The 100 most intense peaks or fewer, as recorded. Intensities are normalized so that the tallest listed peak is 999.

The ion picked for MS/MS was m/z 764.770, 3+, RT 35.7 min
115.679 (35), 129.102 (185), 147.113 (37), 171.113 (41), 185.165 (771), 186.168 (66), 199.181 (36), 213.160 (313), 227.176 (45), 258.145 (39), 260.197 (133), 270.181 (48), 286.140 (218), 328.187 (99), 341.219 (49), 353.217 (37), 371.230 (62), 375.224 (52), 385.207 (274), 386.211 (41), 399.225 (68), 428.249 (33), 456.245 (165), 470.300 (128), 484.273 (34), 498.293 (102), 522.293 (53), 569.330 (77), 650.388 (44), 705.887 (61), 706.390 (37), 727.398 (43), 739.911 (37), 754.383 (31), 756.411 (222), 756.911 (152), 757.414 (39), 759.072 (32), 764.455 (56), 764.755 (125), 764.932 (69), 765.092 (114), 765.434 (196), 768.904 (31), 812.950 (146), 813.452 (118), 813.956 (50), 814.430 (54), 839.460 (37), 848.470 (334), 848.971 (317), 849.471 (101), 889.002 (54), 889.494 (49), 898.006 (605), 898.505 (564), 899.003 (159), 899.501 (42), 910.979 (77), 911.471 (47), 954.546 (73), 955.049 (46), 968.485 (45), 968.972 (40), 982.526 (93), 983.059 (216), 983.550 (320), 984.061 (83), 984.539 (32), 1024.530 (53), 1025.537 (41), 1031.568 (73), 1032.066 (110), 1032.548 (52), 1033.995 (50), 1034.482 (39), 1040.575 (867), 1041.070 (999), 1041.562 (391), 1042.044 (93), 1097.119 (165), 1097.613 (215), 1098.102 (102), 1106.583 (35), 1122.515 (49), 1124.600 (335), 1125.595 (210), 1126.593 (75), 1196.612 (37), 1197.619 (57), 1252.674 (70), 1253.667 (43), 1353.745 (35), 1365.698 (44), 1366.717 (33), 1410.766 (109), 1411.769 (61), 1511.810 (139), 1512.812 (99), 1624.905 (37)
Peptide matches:
* VLDGIVAITGTKPTFEKFDLK (prob. 99%)
Calculated mass: 2291.2777 Da; Intensity explained: 75%; Cleavages seen: 16 of 20; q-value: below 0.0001; Observed mass: 2291.288 Da; Residues whose order the peaks leave open: T11-K12, P13-E16
Marked peaks: 129.102 y1-18, 147.113 y1, 171.113 internal GI, 185.165 a2, 186.168 a2 M+1, 213.160 b2, 258.145 internal EK, 260.197 y2, 270.181 internal GIV, 286.140 internal LDG, 328.187 b3, 341.219 internal GIVA, 375.224 y3, 385.207 b4, 386.211 b4 M+1, 399.225 internal LDGI, 428.249 internal TKPT, 470.300 a5, 498.293 b5, 522.293 y4, 650.388 y5, 705.887 y12(2+), 706.390 y12(2+) M+1, 756.411 y13(2+), 756.911 y13(2+) M+1, 757.414 y13(2+) M+2, 812.950 y14(2+), 813.452 y14(2+) M+1, 813.956 y14(2+) M+2, 839.460 y15-18(2+), 848.470 y15(2+), 848.971 y15(2+) M+1, 849.471 y15(2+) M+2, 889.002 y16-18(2+), 898.006 y16(2+), 898.505 y16(2+) M+1, 899.003 y16(2+) M+2, 899.501 y16(2+) M+3, 954.546 y17(2+), 955.049 y17(2+) M+1, 983.059 y18(2+), 1031.568 y19-18(2+), 1032.066 y19-17(2+), 1040.575 y19(2+), 1041.070 y19(2+) M+1, 1097.119 y20(2+), 1097.613 y20(2+) M+1, 1106.583 y9-18, 1124.600 y9, 1125.595 y9 M+1, 1126.593 y9 M+2, 1353.745 y11, 1410.766 y12, 1411.769 y12 M+1, 1511.810 y13, 1512.812 y13 M+1, 1624.905 y14

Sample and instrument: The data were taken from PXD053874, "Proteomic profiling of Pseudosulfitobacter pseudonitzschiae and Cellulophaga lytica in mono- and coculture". Organisms in this study: Cellulophaga lytica and Pseudosulfitobacter pseudonitzschiae. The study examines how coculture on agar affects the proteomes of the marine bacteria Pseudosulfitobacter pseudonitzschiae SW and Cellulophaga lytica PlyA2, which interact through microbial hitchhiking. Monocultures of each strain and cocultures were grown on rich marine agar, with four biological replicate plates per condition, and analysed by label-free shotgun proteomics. Sample details: material: cells from agar colonies; medium: RMAR agar (1.2% agar). The sample was digested using trypsin. The instrument was Orbitrap Exploris 480, and the fragmentation method was HCD.